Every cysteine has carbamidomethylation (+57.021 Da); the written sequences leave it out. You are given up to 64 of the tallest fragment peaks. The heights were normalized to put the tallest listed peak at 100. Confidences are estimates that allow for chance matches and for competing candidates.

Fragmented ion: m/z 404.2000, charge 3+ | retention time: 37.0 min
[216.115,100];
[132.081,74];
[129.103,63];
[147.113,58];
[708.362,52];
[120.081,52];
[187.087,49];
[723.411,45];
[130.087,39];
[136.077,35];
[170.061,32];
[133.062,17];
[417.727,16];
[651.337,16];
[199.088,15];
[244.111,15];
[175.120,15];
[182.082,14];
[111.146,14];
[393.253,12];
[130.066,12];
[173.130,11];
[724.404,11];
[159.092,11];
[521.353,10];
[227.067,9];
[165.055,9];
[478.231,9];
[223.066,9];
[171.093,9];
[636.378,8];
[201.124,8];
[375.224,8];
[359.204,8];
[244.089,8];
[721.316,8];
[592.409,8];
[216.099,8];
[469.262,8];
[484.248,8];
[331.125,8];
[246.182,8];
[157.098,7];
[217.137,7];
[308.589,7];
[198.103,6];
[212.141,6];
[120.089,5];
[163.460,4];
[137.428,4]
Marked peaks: 147.113: y1, 246.182: y2, 393.253: y3, 521.353: y4, 636.378: y5, 723.411: y6, 484.248: y8^2, 244.111: b2, 129.103: y1-H2O, 130.087: y1-NH3, 417.727: y7-H2O^2, 216.115: a2, 478.231: int SDKF, 120.081: immonium F, 159.092: immonium W
Proposed peptide: GWDQ[Deamidated]SDKFVK
Match probability: 90%
Alternatives: GWDQSDKFVK as its M+1 isotope, 10%
The extra dalton could be deamidation or an isotope peak.
Molecular formula: C55H79N13O18
Monoisotopic mass: 1209.5666 Da
Matched intensity: 47%
Bond coverage: 7 of 9
Protein match: Calcyclin-binding protein (CACYBP, Q9HB71)
Location: 79-88
Taxon: Homo sapiens
Measured neutral mass: 1209.578 Da

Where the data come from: Biological source: Homo sapiens. The technique used to fragment the peptides was HCD.